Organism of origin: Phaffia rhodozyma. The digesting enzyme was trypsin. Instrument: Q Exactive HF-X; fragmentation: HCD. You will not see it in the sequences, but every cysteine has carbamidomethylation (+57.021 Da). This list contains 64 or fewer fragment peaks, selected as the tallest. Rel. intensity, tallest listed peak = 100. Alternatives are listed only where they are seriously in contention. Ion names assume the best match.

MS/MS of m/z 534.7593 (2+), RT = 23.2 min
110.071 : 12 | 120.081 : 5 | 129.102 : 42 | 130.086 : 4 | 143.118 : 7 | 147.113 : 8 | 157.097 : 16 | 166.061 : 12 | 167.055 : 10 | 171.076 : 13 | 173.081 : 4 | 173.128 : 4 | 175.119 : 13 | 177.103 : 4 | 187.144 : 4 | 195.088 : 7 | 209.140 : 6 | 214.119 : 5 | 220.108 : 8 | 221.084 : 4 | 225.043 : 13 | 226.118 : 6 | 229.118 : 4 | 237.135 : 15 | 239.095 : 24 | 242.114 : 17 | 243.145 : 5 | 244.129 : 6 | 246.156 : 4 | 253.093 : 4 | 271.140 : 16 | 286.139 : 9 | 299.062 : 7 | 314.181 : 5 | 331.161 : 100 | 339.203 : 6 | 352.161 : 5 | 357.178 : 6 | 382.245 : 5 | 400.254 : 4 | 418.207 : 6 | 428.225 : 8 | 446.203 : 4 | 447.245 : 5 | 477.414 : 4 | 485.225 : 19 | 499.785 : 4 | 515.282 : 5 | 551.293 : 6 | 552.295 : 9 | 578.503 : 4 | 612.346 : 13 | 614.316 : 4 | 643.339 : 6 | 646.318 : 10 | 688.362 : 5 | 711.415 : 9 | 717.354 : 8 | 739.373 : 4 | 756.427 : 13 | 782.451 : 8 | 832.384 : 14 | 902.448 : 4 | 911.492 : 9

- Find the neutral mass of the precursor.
  Mass (neutral) 1067.504 Da, computed as (m/z − 1.00728) × 2.

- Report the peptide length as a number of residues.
  A total of 9 residues.

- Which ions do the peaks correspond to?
  147.113 = y1; 646.318 = y5; 717.354 = y6; 832.384 = y7; 485.225 = y8 2+; 237.135 = b2; 352.161 = b3; 129.102 = y1-H2O; 130.086 = y1-NH3; 209.140 = a2; 110.071 = Imm-H

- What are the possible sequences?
  1. VHDAPSWEK	0.99

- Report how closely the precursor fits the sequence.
  The m/z should be 534.7591 in theory, so the error is +0.4 ppm.

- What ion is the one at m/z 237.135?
  m/z 237.135 is identified as b2, representing the first 2 residues (VH), charge 1+.

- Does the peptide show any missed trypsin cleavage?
  Count: 0.

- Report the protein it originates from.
  Phytoene desaturase (crtI, Q7Z858), residues 447 to 455; the same sequence is also encoded elsewhere (other genes: 2).